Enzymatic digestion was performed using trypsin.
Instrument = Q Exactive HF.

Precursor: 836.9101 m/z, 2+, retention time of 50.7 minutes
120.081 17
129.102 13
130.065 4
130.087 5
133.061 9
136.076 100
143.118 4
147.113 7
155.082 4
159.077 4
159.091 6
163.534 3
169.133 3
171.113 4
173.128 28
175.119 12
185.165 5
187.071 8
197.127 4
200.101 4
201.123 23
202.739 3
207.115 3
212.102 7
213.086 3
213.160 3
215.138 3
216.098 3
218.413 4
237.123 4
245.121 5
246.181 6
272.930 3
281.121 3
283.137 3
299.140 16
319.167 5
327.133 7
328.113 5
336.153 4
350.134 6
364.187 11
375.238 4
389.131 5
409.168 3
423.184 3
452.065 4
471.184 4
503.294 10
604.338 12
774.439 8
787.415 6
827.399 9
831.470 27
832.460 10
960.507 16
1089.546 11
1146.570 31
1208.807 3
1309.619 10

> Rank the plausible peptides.
SLYYGEEGGLTGALSR
Est. probability: 99%

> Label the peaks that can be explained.
136.076 is imm Y, 143.118 is internal GL-CO, 159.077 is internal TG, 171.113 is internal GL, 173.128 is a2, 175.119 is y1, 187.071 is internal GE, 197.127 is internal LT-H2O, 201.123 is b2, 215.138 is internal LT, 245.121 is y2-NH3, 299.140 is internal YY-CO, 327.133 is internal YY, 350.134 is internal YGE, 364.187 is b3, 375.238 is y3, 503.294 is y5, 604.338 is y6, 774.439 is y8, 831.470 is y9, 960.507 is y10, 1089.546 is y11, 1146.570 is y12, 1309.619 is y13

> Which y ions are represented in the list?
y1, y3, y5, y6, y8, y9, y10, y11, y12 and y13.